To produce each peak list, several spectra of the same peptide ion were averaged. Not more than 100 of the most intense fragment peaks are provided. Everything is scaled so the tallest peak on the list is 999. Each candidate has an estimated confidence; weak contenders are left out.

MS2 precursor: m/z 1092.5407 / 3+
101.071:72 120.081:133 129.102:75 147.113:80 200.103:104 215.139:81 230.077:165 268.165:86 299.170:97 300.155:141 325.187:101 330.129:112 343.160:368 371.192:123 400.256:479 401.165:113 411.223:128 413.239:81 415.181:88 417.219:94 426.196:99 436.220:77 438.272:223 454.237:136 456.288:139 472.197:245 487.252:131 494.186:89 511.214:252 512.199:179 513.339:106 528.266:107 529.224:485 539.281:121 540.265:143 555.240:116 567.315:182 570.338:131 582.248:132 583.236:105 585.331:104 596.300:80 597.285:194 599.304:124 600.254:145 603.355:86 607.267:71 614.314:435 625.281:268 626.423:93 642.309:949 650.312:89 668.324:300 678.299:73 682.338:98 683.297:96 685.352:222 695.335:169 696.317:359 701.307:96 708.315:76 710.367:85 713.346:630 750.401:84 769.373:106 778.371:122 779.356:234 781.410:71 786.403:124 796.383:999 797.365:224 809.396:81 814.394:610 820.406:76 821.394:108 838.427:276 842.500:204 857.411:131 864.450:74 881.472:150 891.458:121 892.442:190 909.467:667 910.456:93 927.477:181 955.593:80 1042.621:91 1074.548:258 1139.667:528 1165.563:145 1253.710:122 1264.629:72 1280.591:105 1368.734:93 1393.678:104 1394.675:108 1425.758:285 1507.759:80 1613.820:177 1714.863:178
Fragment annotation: {"147.113": "y1", "400.256": "y4", "513.339": "y5", "626.423": "y6", "842.500": "y8", "1042.621": "y10", "1139.667": "y11", "570.338": "y11^2", "1253.710": "y12", "1368.734": "y13", "1425.758": "y14", "129.102": "y1-H2O", "413.239": "y8-NH3^2", "607.267": "a3", "101.071": "imm Q", "120.081": "imm F"}
ID: (+226.08)-FFNSVGGNVVAQVTGM(+15.99)GDNPSLSELIGPVK
Probability correct: 90%
PTMs: biotinylation on the N-terminus and oxidation on M16; Molecular formula: C144H227N37O46S2; Explained intensity: 15%; Bonds covered: 10 of 29; From protein: ATP synthase gamma chain (atpG, P0ABA6); Residues: 125-154; Protein's organism: Escherichia coli; Residues the ladder does not order: F1-M16, S21-L22, S23-E24, G27-V29

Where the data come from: Organism of origin: Escherichia coli. The data were collected using HCD fragmentation.